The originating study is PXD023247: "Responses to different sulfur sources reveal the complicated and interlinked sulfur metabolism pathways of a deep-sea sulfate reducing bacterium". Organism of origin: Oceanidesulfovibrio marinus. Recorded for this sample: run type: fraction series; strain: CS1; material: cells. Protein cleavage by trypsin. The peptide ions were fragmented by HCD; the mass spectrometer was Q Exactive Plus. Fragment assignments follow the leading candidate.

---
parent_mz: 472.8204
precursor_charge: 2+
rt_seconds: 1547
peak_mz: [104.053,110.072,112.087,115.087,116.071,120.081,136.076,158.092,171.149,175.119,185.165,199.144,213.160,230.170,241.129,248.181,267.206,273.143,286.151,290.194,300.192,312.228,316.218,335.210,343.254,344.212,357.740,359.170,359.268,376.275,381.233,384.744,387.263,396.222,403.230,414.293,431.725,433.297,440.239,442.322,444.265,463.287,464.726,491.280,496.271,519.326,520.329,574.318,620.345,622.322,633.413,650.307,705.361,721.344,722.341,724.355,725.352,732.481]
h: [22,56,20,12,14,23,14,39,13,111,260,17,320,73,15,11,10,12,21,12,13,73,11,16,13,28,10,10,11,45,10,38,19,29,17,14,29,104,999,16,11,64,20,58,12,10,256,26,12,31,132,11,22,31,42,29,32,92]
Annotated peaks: 376.275 y1, 433.297 y2, 520.329 y3, 633.413 y4, 732.481 y5, 213.160 b2, 312.228 b3, 357.740 y5-H2O^2+, 185.165 a2, 300.192 internal VLS, 230.170 intact tag
Match: IVVLSGK(+229.16)
P(correct): 0.98
PTMs: a TMT 6/10/11-plex tag on K7
Formula: C41[13C]4H82N9[15N]O11
Calculated mass: 943.6269 Da
Explained intensity: 40%
Stretches of unproven order: I1-V2